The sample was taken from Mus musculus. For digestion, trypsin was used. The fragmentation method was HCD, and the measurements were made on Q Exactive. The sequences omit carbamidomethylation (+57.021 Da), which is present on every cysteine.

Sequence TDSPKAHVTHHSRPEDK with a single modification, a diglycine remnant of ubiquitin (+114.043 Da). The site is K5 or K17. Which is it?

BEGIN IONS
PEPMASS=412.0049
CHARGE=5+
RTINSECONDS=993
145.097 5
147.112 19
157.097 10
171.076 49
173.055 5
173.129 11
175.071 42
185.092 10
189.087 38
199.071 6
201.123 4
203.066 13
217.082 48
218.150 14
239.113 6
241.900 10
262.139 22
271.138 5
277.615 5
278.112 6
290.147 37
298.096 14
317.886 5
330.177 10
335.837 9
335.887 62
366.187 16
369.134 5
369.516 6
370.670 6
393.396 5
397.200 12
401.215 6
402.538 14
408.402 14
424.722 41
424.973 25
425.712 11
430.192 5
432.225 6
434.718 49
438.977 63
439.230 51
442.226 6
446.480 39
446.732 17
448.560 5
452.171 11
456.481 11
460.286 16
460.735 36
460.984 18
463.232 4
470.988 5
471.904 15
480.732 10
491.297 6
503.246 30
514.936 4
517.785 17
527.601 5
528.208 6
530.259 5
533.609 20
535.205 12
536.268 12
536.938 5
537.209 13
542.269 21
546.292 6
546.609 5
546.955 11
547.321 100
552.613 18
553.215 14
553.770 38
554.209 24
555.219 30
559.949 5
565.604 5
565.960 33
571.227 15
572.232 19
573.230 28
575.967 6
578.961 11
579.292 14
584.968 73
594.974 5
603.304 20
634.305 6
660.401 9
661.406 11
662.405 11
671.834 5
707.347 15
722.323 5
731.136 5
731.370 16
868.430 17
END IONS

The site turns out to be K5: TDSPK(+114.04)AHVTHHSRPEDK. A fit to y7 3+ at 290.147, y7 2+ at 434.718 and y9 2+ at 553.770 is obtained with K5 and not with K17.

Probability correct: 0.99
Identified fragments:
mz,ion
147.11,y1
262.14,y2
731.37,y6
366.19,y6 2+
868.43,y7
434.72,y7 2+
290.15,y7 3+
503.25,y8 2+
335.84,y8 3+
553.77,y9 2+
369.52,y9 3+
603.30,y10 2+
402.54,y10 3+
671.83,y11 2+
707.35,y12 2+
471.90,y12 3+
552.61,y13 3+
584.97,y14 3+
217.08,b2
425.71,y7-H2O 2+
199.07,b2-H2O
189.09,a2
408.40,p-H2O 5+